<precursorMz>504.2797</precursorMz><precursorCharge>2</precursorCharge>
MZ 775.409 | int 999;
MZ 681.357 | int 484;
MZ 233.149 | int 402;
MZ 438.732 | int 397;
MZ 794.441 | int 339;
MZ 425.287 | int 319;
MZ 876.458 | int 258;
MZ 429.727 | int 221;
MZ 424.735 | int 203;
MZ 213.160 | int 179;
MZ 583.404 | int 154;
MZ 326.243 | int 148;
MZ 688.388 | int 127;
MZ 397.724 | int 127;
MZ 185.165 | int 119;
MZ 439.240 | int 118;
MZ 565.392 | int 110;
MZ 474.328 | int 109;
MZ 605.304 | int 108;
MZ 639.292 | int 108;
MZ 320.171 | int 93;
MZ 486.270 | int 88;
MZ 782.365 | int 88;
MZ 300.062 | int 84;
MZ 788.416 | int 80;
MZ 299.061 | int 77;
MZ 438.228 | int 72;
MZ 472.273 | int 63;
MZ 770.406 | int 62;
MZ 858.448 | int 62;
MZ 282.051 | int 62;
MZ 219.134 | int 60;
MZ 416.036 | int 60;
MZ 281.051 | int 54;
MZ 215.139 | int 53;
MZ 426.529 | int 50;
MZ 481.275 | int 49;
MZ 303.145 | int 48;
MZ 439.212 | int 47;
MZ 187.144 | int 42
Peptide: YRVGEGITL, 99%
Mods: none
Molecular formula: C45H74N12O14
Intensity explained: 44%
Taxon: Homo sapiens
Residues the ladder does not order: Y1-R2, V3-E5, G6-I7
Fragment assignments: 233.149 = y2 +TL, 688.388 = y7, 320.171 = b2 +YR, 605.304 = b5 +VGE, 775.409 = b7 +GI, 876.458 = b8 +T, 438.732 = b8++, 215.139 = y2-H2O, 303.145 = b2-NH3, 858.448 = b8-H2O, 429.727 = b8-H2O++

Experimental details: The biological source of the sample is Homo sapiens. Experimental condition: material: CD34-enriched hematopoietic progenitor cells from mobilized blood; clinical group: benign (no hematological malignancy); extract: HLA class I peptides (W6/32 immunoaffinity); method: nano-LC-MS/MS, Orbitrap Fusion Lumos, CID, positive. The peptides under study were measured in the absence of a protease digestion step. Precursors were fragmented using CID.